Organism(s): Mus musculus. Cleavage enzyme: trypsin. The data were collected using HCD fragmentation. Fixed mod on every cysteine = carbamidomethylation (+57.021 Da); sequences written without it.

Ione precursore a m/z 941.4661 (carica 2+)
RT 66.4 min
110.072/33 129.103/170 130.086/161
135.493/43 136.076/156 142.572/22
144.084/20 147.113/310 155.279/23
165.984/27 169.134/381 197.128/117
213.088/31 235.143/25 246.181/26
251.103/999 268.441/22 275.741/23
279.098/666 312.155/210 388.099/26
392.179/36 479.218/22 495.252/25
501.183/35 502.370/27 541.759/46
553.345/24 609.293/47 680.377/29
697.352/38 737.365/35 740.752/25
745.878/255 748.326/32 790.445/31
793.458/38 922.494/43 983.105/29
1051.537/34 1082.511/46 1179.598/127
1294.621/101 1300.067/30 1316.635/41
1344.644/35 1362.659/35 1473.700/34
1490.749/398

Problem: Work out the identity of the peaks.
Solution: a2 (251.103) | b2 (279.098) | y12 (1490.749) | int PV-CO (169.134) | y1 (147.113) | y12++ (745.878) | int PVD (312.155) | y1-H2O (129.103) | y1-NH3 (130.086) | immonium Y (136.076) | y9 (1179.598) | int PV (197.128) | y10 (1294.621) | y7 (922.494) | y6 (793.458) | y11++ (697.352) | b3 (392.179) | y12-NH3++ (737.365) | y8 (1051.537) | b12 (1473.700) | y5 (680.377) | y2 (246.181)

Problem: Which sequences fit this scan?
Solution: DYIPVDQEELRDYVK (high)

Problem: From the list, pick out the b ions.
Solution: b2, b3 and b12.

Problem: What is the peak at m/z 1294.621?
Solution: The peak at m/z 1294.621 belongs to y10, i.e. the last 10 residues (DQEELRDYVK), charge 1+.

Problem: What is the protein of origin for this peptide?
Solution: Cytoplasmic dynein 1 heavy chain 1 (Dync1h1, Q9JHU4), residues 2878 to 2892.